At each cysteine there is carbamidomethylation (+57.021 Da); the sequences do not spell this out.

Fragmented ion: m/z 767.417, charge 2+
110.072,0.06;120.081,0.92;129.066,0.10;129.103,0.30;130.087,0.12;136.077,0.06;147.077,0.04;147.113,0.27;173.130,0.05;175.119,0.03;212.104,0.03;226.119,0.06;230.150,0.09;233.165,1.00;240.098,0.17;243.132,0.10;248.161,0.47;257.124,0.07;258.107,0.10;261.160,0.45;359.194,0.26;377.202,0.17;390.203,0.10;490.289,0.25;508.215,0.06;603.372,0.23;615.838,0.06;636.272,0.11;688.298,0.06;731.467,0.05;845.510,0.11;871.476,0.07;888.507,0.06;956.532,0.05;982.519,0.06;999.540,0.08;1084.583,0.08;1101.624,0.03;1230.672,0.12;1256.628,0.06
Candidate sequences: {"(+43.01)-FLEQQNKLLETK": "99%"}
Molecular formula: C68H112N18O22; Cleavages seen: 9 of 11; Precursor neutral mass: 1532.819 Da; Order not shown by the fragments: F1-L2
Explained peaks: 120.081 (imm F); 129.103 (y1-H2O); 130.087 (y1-NH3); 147.113 (y1); 230.150 (y2-H2O); 240.098 (EQ-H2O internal); 243.132 (LE internal); 248.161 (y2); 257.124 (QQ internal); 258.107 (EQ internal); 359.194 (y3-H2O); 377.202 (y3); 490.289 (y4); 603.372 (y5); 615.838 (y10 2+); 731.467 (y6); 845.510 (y7); 1101.624 (y9); 1230.672 (y10)

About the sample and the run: This one is from Homo sapiens. Experimental condition: material: lung tissue; clinical group: lung squamous cell carcinoma tumor; method: label-free LC-MS/MS, Q Exactive, basic reversed-phase fractionation; fraction: bRPLC fraction 06. Proteins were proteolysed with trypsin. Acquired with HCD fragmentation.